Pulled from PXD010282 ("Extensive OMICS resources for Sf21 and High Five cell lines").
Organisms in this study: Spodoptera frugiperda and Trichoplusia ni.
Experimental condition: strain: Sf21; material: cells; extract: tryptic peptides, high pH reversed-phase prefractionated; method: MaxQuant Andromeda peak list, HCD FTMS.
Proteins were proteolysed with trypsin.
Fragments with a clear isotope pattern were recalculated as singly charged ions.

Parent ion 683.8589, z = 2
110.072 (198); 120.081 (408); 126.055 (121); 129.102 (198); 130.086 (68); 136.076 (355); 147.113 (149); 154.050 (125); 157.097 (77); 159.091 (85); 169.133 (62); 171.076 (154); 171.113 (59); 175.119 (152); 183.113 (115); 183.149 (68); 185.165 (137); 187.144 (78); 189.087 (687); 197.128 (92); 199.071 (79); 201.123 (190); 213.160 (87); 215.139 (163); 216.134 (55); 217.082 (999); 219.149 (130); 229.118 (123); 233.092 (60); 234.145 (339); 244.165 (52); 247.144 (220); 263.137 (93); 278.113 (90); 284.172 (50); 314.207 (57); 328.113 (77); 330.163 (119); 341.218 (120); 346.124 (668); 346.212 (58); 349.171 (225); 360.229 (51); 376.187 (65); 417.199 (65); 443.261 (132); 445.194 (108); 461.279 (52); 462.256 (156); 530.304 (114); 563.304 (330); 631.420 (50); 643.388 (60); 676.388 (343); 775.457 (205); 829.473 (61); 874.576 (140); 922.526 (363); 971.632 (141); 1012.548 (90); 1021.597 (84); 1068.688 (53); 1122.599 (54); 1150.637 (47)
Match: SEEVFVITLDSK
Match confidence: 0.99
Molecular formula: C61H99N13O22 | Error: +0.4 ppm | Matched intensity: 70% | Bond coverage: 10 of 11 | Order taken from the database: S1-E2
Identified fragments:
110.072 (198) = n/a; 120.081 (408) = imm(F); 126.055 (121) = n/a; 129.102 (198) = y(1)-H2O; 130.086 (68) = y(1)-NH3; 136.076 (355) = n/a; 147.113 (149) = y(1); 154.050 (125) = n/a; 157.097 (77) = n/a; 159.091 (85) = n/a; 169.133 (62) = n/a; 171.076 (154) = n/a; 171.113 (59) = n/a; 175.119 (152) = n/a; 183.113 (115) = n/a; 183.149 (68) = n/a; 185.165 (137) = internal-VI-CO; 187.144 (78) = internal-IT-CO; 189.087 (687) = a(2); 197.128 (92) = internal-IT-H2O; 199.071 (79) = b(2)-H2O; 201.123 (190) = internal-EV-CO; 213.160 (87) = internal-VI; 215.139 (163) = internal-IT; 216.134 (55) = y(2)-H2O; 217.082 (999) = b(2); 219.149 (130) = internal-VF-CO; 229.118 (123) = internal-EV; 233.092 (60) = n/a; 234.145 (339) = y(2); 244.165 (52) = n/a; 247.144 (220) = internal-VF; 263.137 (93) = n/a; 278.113 (90) = n/a; 284.172 (50) = n/a; 314.207 (57) = internal-VIT; 328.113 (77) = b(3)-H2O; 330.163 (119) = n/a; 341.218 (120) = n/a; 346.124 (668) = b(3); 346.212 (58) = internal-VFV; 349.171 (225) = y(3); 360.229 (51) = internal-FVI; 376.187 (65) = internal-EVF; 417.199 (65) = a(4); 443.261 (132) = n/a; 445.194 (108) = b(4); 461.279 (52) = internal-FVIT; 462.256 (156) = y(4); 530.304 (114) = n/a; 563.304 (330) = y(5); 631.420 (50) = n/a; 643.388 (60) = n/a; 676.388 (343) = y(6); 775.457 (205) = y(7); 829.473 (61) = n/a; 874.576 (140) = n/a; 922.526 (363) = y(8); 971.632 (141) = n/a; 1012.548 (90) = n/a; 1021.597 (84) = y(9); 1068.688 (53) = n/a; 1122.599 (54) = n/a; 1150.637 (47) = y(10)